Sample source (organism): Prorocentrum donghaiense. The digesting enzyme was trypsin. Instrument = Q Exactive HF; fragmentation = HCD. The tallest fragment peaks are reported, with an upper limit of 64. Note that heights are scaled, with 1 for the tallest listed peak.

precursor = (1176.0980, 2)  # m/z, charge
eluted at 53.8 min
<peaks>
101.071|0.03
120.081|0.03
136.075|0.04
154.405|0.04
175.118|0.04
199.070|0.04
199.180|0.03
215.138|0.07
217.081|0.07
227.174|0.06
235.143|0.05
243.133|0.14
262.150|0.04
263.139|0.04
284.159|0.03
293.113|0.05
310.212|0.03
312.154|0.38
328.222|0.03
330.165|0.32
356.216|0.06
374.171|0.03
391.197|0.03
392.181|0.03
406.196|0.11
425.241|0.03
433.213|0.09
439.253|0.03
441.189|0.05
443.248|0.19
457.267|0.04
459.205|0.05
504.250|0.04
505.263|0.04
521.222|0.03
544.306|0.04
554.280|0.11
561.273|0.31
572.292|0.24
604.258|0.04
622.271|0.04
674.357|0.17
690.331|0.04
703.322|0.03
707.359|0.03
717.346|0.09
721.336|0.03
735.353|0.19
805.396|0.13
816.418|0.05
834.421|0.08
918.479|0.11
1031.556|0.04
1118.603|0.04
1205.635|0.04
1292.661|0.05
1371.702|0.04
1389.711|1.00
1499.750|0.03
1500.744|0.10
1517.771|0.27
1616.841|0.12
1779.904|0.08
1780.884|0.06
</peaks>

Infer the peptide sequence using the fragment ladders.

Precursor record: m/z 1176.0980 | charge 2+ | neutral mass 2350.181 Da.

y series, read from the C-terminus, starting from water plus a proton (19.018):
y1 175.118: +156.100 = R
y2 262.150: +87.032 = S
y4 433.213: +171.063 = perhaps G + N (order unknown)
y5 504.250: +71.037 = A
y6 561.273: +57.023 = G
y7 674.357: +113.084 = L/I
y8 805.396: +131.039 = M
y9 918.479: +113.083 = L/I
y10 1031.556: +113.077 = L/I
y11 1118.603: +87.047 = S
y12 1205.635: +87.032 = S
y13 1292.661: +87.026 = S
y14 1389.711: +97.050 = P
y15 1517.771: +128.060 = Q
y16 1616.841: +99.070 = V
y17 1779.904: +163.063 = Y
Subtracting the last y ion from MH+: 571.28 = a stretch that the mass alone does not identify

b series, N-terminal residue first, counted from a proton (1.007):
b2 217.081: +216.074 = perhaps C + L/I, or D + T, or E + S (order unknown)
b3 330.165: +113.084 = L/I
b4 443.248: +113.083 = L/I
b5 572.292: +129.044 = E
b6 735.353: +163.061 = Y
b7 834.421: +99.068 = V

Together the steps give [216.074 Da]LLEYVQPSSSLLMLGA[171.063 Da]SR, with each open stretch written as its mass. Each L may be isoleucine.

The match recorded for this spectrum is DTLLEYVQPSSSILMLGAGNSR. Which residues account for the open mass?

Gap 216.074 -> DT (216.075)
Gap 171.063 -> GN (171.064)
The peptide's calculated mass is 2350.184 Da.

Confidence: near certain
Annotation: 175.118 (y1), 262.150 (y2), 433.213 (y4), 504.250 (y5), 561.273 (y6), 674.357 (y7), 805.396 (y8), 918.479 (y9), 1031.556 (y10), 1118.603 (y11), 1205.635 (y12), 1292.661 (y13), 1389.711 (y14), 1517.771 (y15), 1616.841 (y16), 1779.904 (y17), 217.081 (b2), 330.165 (b3), 443.248 (b4), 572.292 (b5), 735.353 (b6), 834.421 (b7), 1371.702 (y14-H2O), 1499.750 (y15-H2O), 1500.744 (y15-NH3), 199.070 (b2-H2O), 312.154 (b3-H2O), 425.241 (b4-H2O), 554.280 (b5-H2O), 717.346 (b6-H2O), 816.418 (b7-H2O), 707.359 (a6), 199.180 (int. LL-CO), 215.138 (int. TL), 227.174 (int. LL), 235.143 (int. YV-CO), 243.133 (int. LE), 263.139 (int. YV), 293.113 (int. EY), 310.212 (int. TLL-H2O), 328.222 (int. TLL), 356.216 (int. LLE), 374.171 (int. EYV-H2O), 391.197 (int. YVQ), 392.181 (int. EYV), 406.196 (int. LEY), 457.267 (int. TLLE), 505.263 (int. LEYV), 101.071 (imm(Q)), 136.075 (imm(Y))